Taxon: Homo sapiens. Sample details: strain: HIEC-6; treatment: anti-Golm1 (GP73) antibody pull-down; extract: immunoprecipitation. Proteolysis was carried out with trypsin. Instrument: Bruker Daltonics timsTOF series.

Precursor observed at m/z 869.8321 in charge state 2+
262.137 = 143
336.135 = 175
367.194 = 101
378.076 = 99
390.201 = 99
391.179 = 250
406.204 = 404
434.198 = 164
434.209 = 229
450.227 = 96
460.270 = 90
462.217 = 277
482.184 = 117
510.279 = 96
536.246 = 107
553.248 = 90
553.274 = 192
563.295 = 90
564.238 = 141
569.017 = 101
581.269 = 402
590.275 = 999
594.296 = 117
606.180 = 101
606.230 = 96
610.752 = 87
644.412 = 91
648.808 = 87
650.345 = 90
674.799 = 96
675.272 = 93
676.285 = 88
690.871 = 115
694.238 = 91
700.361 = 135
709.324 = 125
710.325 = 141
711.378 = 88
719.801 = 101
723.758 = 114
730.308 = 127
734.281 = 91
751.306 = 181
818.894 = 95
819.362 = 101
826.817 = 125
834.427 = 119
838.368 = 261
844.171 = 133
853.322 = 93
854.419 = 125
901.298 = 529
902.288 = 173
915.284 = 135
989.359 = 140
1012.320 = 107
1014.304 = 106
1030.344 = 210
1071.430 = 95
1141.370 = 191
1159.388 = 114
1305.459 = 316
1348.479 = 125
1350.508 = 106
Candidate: YNGVFQEC[+47.9847]C[+57.0215]QAEDK (90%)
Theoretical neutral mass: 1737.6611 Da
Protein match: Albumin (ALB, P02769)
Location: 184-197
Species: Bos taurus
Residues whose order the peaks leave open: Y1-V4, D13-K14
Peak identities:
262.137  y_2
391.179  y_3
462.217  y_4
590.275  y_5
901.298  y_7
1030.344  y_8
1305.459  y_10
434.209  b_4
581.269  b_5
709.324  b_6
838.368  b_7
989.359  b_8
1348.479  b_11
1012.320  y_8-H2O
1141.370  y_9-NH3
564.238  b_5-NH3
406.204  a_4
553.274  a_5